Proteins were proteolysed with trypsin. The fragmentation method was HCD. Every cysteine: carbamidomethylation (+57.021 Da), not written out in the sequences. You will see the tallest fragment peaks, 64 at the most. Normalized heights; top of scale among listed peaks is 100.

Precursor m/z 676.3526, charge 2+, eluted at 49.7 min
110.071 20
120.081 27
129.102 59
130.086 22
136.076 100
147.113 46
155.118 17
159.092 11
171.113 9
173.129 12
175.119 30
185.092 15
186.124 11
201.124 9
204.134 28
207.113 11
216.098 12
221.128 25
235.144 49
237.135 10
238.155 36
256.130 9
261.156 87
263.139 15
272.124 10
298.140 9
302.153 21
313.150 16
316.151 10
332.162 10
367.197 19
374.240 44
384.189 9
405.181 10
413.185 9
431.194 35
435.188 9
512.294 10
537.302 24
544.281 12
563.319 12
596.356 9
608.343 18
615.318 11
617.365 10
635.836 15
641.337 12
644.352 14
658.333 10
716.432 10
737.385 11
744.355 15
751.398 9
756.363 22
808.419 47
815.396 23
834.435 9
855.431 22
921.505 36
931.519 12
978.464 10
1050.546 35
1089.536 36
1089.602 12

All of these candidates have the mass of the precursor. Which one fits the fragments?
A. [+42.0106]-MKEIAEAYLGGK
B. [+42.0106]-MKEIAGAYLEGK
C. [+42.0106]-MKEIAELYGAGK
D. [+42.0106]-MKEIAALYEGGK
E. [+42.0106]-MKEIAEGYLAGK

[+42.0106]-MKEIAEAYLGGK, option A. Count the b and y ions that match: 17 for A, 10 for B, 12 for C, 11 for D and 12 for E.

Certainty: 0.99
Explained peaks: 129.102 is y1-H2O; 130.086 is y1-NH3; 136.076 is imm. Y; 147.113 is y1; 171.113 is int LG; 186.124 is y2-H2O; 204.134 is y2; 261.156 is y3; 272.124 is int AEA; 302.153 is b2; 374.240 is y4; 413.185 is b3-H2O; 431.194 is b3; 435.188 is int AEAY; 537.302 is y5; 544.281 is b4; 608.343 is y6; 615.318 is b5; 737.385 is y7; 744.355 is b6; 808.419 is y8; 815.396 is b7; 921.505 is y9; 978.464 is b8; 1050.546 is y10